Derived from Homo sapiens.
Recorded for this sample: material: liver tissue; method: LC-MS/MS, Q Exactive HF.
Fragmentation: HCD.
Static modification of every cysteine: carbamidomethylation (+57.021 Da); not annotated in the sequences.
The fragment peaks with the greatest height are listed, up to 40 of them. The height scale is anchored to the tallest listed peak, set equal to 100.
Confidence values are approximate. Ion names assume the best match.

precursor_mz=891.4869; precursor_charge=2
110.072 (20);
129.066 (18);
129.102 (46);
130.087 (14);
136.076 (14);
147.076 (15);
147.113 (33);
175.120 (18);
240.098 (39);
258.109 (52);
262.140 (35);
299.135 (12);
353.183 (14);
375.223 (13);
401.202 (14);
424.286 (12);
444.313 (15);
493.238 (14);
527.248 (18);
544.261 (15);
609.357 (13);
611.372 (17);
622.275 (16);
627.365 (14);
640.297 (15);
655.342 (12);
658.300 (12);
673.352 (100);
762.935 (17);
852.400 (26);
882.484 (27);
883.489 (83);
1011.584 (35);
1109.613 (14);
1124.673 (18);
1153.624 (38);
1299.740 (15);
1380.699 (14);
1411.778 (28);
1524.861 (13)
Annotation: y1 +K at 147.113; y2 +D at 262.140; y3 +I at 375.223; y6 +PSN at 673.352; y8 +PI at 883.489; y9 +K at 1011.584; y10 +I at 1124.673; y11++ +E at 627.365; y13 +GT at 1411.778; y14 +L at 1524.861; y14++ at 762.935; b2 +EQ at 258.109; b6 at 658.300; b10 at 1109.613; y1-H2O at 129.102; y1-NH3 at 130.087; y6-H2O at 655.342; b2-H2O at 240.098; b3-H2O at 353.183; b6-H2O at 640.297; parent-H2O++ at 882.484; PSN internal at 299.135; LGTE internal at 401.202; PSNID internal at 527.248
Call: EQLGTEIKPIPSNIDK
ID confidence: near certain
Modified residues: none
Calculated monoisotopic mass: 1780.9571 Da
Precursor mass error: +1.2 ppm
Share of listed intensity explained: 71%
Bond coverage: 10 of 15
From protein: Probable ATP-dependent RNA helicase DDX6 (DDX6, P26196)
Position in protein: 451-466
Organism: Homo sapiens
Precursor neutral mass: 1780.959 Da